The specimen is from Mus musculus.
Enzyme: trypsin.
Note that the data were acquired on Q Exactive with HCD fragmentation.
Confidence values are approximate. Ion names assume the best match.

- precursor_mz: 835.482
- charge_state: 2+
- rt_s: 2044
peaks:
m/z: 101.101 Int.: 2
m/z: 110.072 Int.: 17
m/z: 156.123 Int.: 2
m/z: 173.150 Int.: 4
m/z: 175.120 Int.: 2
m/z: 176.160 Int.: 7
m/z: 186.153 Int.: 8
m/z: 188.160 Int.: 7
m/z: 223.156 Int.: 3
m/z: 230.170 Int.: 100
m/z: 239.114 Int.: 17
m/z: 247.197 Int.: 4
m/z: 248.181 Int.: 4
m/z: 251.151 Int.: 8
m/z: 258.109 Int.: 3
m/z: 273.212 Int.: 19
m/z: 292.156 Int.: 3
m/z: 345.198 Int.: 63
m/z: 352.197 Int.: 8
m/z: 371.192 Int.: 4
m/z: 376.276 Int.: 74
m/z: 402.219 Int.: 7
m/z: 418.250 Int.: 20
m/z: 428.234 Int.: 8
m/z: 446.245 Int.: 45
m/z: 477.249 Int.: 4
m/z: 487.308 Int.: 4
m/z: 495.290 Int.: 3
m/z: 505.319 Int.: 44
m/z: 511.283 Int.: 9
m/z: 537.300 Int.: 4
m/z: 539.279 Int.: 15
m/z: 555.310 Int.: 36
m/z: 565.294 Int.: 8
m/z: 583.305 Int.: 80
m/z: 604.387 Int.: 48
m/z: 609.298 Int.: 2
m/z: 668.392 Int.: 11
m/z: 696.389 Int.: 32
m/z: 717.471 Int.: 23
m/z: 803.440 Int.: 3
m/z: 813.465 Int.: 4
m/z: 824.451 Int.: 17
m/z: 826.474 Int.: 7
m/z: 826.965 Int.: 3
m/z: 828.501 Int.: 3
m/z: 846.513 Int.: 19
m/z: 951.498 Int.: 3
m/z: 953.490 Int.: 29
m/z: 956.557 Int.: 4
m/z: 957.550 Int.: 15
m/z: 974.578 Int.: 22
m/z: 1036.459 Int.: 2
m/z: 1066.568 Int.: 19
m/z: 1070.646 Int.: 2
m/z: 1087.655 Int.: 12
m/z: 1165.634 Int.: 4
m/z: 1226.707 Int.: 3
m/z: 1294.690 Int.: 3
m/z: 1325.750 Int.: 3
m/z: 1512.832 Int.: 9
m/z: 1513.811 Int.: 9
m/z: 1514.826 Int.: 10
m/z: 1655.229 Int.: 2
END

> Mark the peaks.
376.276 y1 +K(+229.16), 505.319 y2 +E, 604.387 y3 +V, 717.471 y4 +I, 846.513 y5 +E, 974.578 y6 +Q, 1087.655 y7 +I, 345.198 b1 +(+229.16)-D, 446.245 b2 +T, 583.305 b3 +H, 696.389 b4 +I, 824.451 b5 +Q, 953.490 b6 +E, 477.249 b6^2, 1066.568 b7 +I, 1165.634 b8 +V, 1294.690 b9 +E, 487.308 y2-H2O, 828.501 y5-H2O, 956.557 y6-H2O, 957.550 y6-NH3, 428.234 b2-H2O, 565.294 b3-H2O, 418.250 a2, 555.310 a3, 668.392 a4, 826.474 precursor-H2O^2, 826.965 precursor-NH3^2, 223.156 internal HI-CO, 239.114 internal TH, 251.151 internal HI, 258.109 internal QE, 352.197 internal THI, 371.192 internal IQE, 110.072 H immonium, 230.170 intact tag

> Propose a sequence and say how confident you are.
(+229.16)-DTHIQEIVEK(+229.16) (prob. 99%)

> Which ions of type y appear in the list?
y1, y2, y3, y4, y5, y6 and y7.